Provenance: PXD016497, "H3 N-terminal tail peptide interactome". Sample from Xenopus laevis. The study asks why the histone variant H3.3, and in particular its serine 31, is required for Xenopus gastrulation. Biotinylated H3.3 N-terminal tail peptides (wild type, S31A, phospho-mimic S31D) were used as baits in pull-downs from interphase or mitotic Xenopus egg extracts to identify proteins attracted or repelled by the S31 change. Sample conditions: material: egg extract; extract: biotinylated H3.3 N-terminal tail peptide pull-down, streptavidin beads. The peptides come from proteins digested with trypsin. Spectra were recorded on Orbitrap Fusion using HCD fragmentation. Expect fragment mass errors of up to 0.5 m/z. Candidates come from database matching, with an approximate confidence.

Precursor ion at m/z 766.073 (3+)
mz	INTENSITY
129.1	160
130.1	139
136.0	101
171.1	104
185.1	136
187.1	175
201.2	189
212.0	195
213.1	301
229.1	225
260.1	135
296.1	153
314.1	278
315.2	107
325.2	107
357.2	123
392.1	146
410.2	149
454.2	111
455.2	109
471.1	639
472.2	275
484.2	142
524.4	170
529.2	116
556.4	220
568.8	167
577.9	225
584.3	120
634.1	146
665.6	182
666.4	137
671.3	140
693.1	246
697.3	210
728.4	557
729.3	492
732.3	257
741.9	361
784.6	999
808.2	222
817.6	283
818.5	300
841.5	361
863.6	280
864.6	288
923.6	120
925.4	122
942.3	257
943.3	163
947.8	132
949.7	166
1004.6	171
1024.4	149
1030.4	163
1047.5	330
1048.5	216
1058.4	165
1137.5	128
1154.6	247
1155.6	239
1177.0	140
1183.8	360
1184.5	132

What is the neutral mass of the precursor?
It is 2295.197 Da, since (m/z − 1.00728) × 3 gives that value.

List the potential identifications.
LDLSNNDIGSLPDTLGSLPNLK
Confidence in the match: 0.99
Competing matches: none close

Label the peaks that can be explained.
- b2, 229.1
- y2, 260.1
- a3, 314.1
- y3-17, 357.2
- y4-17, 454.2
- y4, 471.1
- y4 M+1, 472.2
- y10^2+, 529.2
- y11^2+, 577.9
- y5, 584.3
- y6, 671.3
- y7, 728.4
- b15^2+, 784.6
- y8, 841.5
- b9, 942.3
- b9 M+1, 943.3
- y11-17, 1137.5
- y11, 1154.6

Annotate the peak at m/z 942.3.
Peak m/z 942.3 -> b9: the first 9 residues (LDLSNNDIG), charge 1+.